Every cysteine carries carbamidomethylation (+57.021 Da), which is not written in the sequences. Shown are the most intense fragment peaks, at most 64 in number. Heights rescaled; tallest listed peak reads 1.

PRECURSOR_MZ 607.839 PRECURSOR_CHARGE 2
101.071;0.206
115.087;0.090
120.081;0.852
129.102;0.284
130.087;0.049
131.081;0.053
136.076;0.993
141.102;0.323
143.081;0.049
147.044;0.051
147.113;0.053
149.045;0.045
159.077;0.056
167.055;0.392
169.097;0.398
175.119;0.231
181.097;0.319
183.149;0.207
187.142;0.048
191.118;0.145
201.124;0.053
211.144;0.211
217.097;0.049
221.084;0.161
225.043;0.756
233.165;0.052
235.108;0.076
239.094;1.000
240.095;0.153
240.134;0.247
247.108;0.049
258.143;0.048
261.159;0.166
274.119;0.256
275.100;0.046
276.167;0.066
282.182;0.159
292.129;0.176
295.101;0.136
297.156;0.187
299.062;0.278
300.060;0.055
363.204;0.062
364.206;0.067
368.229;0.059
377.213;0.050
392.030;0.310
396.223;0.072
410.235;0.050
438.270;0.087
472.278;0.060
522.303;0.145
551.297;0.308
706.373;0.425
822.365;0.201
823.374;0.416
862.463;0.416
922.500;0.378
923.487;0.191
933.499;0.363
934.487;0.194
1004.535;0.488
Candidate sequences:
1) LPAAGVSLQ[Deamidated]TTR [95%]
Chemical formula: C52H91N15O18
Theoretical neutral mass: 1213.6667 Da
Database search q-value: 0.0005
Precursor neutral mass: 1213.663 Da
Order taken from the database: S7-Q9
Fragment ions: 175.119 [y1+], 183.149 [a2+], 211.144 [b2+], 240.134 [int PAA], 276.167 [y2+], 282.182 [b3+], 297.156 [int PAAG], 377.213 [y3+], 396.223 [int PAAGV], 410.235 [b5+], 551.297 [y11++], 706.373 [y6+], 862.463 [y8+], 933.499 [y9+], 1004.535 [y10+]

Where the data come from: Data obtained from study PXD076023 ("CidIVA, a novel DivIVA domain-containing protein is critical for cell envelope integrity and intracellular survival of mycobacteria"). FLAG immunoprecipitation from cell lysates; reduction with TCEP, alkylation with iodoacetamide, trypsin digestion 16 h at 37 °C, C18 cleanup; LC-MS/MS on Orbitrap, Proteome Discoverer results. Recorded for this sample: organism: Mycobacterium smegmatis; material: cell lysate immunoprecipitate; treatment: anti-FLAG pull-down; time: 12 h growth. Digestion of the proteins employed trypsin. For these measurements the instrument was orbitrap and fragmentation was done by HCD.